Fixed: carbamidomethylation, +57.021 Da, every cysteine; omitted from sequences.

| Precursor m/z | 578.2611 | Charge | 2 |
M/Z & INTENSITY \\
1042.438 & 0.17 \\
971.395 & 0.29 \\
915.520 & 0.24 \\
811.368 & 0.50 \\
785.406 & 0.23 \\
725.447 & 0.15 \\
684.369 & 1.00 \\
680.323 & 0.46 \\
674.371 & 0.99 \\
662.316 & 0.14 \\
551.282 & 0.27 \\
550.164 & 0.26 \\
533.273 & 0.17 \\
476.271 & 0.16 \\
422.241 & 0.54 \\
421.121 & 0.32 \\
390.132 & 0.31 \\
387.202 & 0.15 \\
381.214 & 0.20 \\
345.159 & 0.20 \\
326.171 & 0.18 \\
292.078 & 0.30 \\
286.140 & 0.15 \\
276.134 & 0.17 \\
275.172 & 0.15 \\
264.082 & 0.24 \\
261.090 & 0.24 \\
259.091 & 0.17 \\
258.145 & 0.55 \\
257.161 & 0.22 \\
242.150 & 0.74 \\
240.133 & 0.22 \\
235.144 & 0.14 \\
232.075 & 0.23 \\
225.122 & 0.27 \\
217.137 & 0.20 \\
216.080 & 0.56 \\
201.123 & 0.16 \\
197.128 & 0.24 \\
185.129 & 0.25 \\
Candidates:
- LACMEEFQK: high, 99%
Mods: only the fixed ones; Precursor error: -2.0 ppm; Explained intensity: 40%; Species: Homo sapiens
Ion assignments: y2-NH3 258.145, y3 422.241, y6 811.368, y5 680.323, int CME 421.121, int MEE 390.132, y7 971.395, y4 551.282, int CMEE 550.164, b2 185.129, y2-H2O 257.161, b3 345.159, y8 1042.438, y4-H2O 533.273, y2 275.172, y5-H2O 662.316

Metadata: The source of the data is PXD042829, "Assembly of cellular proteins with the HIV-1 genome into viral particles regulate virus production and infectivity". Sample: Homo sapiens. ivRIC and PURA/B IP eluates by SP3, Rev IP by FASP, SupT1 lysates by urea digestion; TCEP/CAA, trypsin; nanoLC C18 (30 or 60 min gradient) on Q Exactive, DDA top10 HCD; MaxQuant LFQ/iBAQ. Recorded for this sample: strain: SupT1; material: whole-cell lysate; dataset: whole-cell proteome. enzyme=trypsin. The spectra were recorded on Q Exactive. Charge deconvolution was applied to those fragments whose charge was readable.